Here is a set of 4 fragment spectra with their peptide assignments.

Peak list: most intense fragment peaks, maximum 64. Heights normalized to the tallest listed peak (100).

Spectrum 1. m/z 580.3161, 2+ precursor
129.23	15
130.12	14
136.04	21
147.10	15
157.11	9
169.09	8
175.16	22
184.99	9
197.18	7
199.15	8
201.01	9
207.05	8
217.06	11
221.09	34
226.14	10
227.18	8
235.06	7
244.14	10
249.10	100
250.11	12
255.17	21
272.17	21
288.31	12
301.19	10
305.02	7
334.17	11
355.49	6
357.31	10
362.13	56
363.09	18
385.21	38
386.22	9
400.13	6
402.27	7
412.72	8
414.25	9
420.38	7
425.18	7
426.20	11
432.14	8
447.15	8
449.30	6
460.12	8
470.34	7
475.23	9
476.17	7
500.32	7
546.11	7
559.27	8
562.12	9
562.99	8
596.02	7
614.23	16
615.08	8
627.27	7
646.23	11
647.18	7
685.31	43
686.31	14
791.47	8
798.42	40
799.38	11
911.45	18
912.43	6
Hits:
1. [Ammonia-loss]-QHLLANDIPR 99%
PTMs: ammonia loss on the N-terminus; Elemental formula: C51H82N16O15; Calculated monoisotopic mass: 1158.6146 Da; Species: Mus musculus; Observed mass: 1158.618 Da
Explained peaks: 249.10 b2, 362.13 b3, 685.31 y6, 798.42 y7, 385.21 y3, 221.09 a2, 175.16 y1, 272.17 y2, 363.09 b3 isotope, 911.45 y8, 614.23 y5, 686.31 y6 isotope, 334.17 a3, 799.38 y7 isotope, 386.22 y3 isotope, 157.11 y1-H2O, 475.23 b4, 447.15 a4 or y8-H2O²⁺, 615.08 y5 isotope, 500.32 y4, 912.43 y8 isotope

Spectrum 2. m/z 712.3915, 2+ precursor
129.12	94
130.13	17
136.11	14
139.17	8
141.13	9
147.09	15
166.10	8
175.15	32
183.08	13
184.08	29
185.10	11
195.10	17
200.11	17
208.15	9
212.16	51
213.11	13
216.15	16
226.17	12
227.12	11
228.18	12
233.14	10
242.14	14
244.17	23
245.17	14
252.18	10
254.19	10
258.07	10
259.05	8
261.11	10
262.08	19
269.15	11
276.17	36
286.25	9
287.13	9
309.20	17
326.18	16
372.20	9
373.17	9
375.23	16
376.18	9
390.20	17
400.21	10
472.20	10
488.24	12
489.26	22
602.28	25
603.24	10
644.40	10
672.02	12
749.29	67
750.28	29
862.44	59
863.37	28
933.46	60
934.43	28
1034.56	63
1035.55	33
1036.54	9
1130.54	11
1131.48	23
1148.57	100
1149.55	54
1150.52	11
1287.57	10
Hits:
1. M[Oxidation]KNTAIFINISR 99%
PTMs: oxidation on M1; Elemental formula: C62H106N18O18S; Calculated monoisotopic mass: 1422.7653 Da; Species: Mus musculus; Observed mass: 1422.768 Da
Explained peaks: 1148.57 y10, 749.29 y6, 1034.56 y9, 933.46 y8, 862.44 y7, 1149.55 y10 isotope, 276.17 b2, 1035.55 y9 isotope, 175.15 y1, 750.28 y6 isotope, 934.43 y8 isotope, 863.37 y7 isotope, 602.28 y5, 489.26 y4, 262.08 y2, 390.20 b3, 375.23 y3, 1130.54 y10-H2O, 258.07 b2-H2O, 472.20 y4-NH3, 603.24 y5 isotope, 373.17 b3-NH3, 372.20 b3-H2O

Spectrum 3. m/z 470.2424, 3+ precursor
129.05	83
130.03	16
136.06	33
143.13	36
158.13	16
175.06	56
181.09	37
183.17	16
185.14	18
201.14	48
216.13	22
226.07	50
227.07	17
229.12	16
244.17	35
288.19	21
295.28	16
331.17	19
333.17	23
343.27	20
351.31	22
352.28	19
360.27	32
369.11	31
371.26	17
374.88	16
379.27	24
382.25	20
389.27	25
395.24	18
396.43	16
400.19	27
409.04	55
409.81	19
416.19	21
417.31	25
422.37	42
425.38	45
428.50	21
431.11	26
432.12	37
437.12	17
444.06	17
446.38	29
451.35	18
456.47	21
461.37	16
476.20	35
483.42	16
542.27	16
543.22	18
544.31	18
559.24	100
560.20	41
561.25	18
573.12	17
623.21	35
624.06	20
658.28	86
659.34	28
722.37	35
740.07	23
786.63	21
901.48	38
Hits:
1. SQDLDKVM[Oxidation]STLR 99%
PTMs: oxidation on M8; Elemental formula: C57H101N17O22S; Calculated monoisotopic mass: 1407.7028 Da; Species: Mus musculus; Observed mass: 1407.705 Da
Explained peaks: 559.24 b5, 175.06 y1, 560.20 b5 isotope, 722.37 y6, 623.21 y5, 476.20 y4, 360.27 y9³⁺, 389.27 y3, 216.13 b2, 288.19 y2, 416.19 a4, 331.17 b3, 483.42 y8²⁺

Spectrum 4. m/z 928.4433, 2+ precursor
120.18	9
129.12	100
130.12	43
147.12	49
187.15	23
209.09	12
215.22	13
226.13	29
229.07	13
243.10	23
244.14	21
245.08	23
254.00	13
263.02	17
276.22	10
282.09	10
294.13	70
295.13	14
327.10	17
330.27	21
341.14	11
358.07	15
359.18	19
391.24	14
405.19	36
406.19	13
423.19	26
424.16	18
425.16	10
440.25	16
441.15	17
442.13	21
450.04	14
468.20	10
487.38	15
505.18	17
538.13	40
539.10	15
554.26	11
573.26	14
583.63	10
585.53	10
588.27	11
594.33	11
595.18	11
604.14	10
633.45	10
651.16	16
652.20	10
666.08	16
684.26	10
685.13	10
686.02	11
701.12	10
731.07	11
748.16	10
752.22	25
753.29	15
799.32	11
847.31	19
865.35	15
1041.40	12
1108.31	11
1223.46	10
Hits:
1. M[Oxidation]DKNKDDQITLDEFK 99%
PTMs: oxidation on M1; Elemental formula: C78H126N20O30S; Calculated monoisotopic mass: 1854.8669 Da; Species: Mus musculus; Observed mass: 1854.872 Da
Explained peaks: 129.12 y1-H2O, 294.13 y2, 147.12 y1, 538.13 y4, 405.19 y3-H2O, 423.19 y3, 752.22 y6, 245.08 b2-H2O, 263.02 b2, 505.18 b4, 651.16 y5, 865.35 y7, 539.10 y4 isotope, 753.29 y6 isotope, 391.24 b3, 1223.46 y10, 748.16 b6, 276.22 y2-H2O

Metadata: Origin (species): Mus musculus. Instrument: Orbitrap Fusion Lumos. MS2 resolution: low (0.5 m/z tolerance).